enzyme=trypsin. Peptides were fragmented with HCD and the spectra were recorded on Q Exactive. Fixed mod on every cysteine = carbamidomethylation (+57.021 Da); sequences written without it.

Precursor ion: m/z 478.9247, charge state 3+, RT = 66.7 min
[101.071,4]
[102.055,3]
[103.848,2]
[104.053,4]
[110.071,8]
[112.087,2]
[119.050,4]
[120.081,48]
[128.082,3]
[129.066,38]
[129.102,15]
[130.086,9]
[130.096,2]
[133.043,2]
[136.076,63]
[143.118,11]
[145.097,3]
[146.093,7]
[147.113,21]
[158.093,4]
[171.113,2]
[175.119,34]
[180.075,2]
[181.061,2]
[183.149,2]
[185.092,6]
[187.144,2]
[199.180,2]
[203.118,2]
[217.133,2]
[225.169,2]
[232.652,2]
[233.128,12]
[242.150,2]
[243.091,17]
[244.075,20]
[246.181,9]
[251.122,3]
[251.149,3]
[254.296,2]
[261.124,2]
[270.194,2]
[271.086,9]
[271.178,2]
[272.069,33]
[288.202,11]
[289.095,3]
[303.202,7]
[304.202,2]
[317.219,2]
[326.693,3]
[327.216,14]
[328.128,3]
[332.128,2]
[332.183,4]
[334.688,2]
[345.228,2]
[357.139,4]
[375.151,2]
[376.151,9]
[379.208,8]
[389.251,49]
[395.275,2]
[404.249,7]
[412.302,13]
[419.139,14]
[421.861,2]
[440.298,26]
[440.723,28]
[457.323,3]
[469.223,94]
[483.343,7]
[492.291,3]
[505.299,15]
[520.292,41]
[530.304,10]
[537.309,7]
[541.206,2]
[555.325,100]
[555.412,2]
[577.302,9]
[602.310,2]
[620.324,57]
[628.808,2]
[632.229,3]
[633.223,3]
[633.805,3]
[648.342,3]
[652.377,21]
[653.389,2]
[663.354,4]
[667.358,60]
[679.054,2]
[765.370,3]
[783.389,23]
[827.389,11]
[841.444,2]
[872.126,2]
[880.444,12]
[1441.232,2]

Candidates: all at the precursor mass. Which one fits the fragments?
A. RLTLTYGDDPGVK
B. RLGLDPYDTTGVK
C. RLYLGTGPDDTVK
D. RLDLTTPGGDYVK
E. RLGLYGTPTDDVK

(B)

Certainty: confident, 99%
Assignments:
mz,ion
112.087,R-NH3 immonium
129.102,y1-H2O
130.086,y1-NH3
136.076,Y immonium
147.113,y1
246.181,y2
270.194,b2
303.202,y3
326.693,b6²⁺
327.216,b3
375.151,int. DTTG
376.151,int. DPY
404.249,y4
412.302,a4
440.298,b4
440.723,y8²⁺
505.299,y5
537.309,b5-H2O
555.325,b5
602.310,y6-H2O
620.324,y6
652.377,b6
765.370,y7-H2O
783.389,y7
880.444,y8